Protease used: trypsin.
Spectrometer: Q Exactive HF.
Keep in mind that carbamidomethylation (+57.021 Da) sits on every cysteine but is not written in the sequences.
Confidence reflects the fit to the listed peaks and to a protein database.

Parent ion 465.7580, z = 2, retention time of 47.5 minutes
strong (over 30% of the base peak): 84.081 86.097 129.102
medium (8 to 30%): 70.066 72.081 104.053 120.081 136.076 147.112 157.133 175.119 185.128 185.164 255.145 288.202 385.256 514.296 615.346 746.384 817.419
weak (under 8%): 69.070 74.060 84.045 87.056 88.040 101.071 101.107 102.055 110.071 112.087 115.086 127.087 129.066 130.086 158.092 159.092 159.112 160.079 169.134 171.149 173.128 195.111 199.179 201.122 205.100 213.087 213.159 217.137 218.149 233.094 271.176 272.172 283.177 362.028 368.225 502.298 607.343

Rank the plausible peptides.
LAMTELPR
Posterior probability: 0.99
Lower-ranked matches: none

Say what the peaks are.
- y1, 175.119
- y2, 272.172
- y3, 385.256
- y4, 514.296
- y5, 615.346
- y6, 746.384
- y7, 817.419
- b2, 185.128
- y1-NH3, 158.092
- y2-NH3, 255.145
- y3-NH3, 368.225
- a2, 157.133
- int(MT-CO), 205.100
- int(MT), 233.094
- P immonium, 70.066
- T immonium, 74.060
- E-H2O immonium, 84.045
- L/I immonium, 86.097
- E immonium, 102.055
- M immonium, 104.053
- R-NH3 immonium, 112.087

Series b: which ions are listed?
b2.

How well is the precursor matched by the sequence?
The m/z calculates to 465.7575, so the error is +1.1 ppm.